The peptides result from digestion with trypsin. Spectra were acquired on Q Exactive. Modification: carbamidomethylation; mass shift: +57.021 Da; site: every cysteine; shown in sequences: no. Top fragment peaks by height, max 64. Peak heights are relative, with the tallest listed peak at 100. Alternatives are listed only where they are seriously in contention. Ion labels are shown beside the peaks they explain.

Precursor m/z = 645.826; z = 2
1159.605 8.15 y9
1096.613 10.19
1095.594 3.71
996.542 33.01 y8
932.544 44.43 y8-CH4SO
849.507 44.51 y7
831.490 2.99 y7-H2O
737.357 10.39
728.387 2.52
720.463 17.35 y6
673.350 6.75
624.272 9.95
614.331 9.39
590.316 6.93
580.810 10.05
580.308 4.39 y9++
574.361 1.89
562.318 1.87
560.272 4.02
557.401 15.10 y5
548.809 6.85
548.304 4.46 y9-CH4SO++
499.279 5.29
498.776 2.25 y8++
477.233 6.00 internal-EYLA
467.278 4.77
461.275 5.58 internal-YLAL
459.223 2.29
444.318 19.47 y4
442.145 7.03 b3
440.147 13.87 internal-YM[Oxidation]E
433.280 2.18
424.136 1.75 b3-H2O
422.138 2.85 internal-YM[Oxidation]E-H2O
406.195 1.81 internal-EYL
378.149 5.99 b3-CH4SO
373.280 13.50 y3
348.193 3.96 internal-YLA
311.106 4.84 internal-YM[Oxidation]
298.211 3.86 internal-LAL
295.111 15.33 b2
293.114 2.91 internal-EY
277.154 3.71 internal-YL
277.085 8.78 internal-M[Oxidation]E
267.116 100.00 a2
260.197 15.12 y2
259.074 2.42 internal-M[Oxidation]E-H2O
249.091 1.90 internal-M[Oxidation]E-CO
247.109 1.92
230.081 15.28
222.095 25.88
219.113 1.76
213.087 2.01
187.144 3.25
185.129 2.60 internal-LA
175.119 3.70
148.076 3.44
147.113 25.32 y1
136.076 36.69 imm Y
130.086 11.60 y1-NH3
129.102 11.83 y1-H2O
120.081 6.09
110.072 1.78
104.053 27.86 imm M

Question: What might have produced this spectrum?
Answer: MYM[Oxidation]EYLALIK
Match probability: 0.99

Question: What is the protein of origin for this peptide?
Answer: AT20528p (CG3213, A9UN17), residues 52 to 61; it is shared, with other genes numbering 1.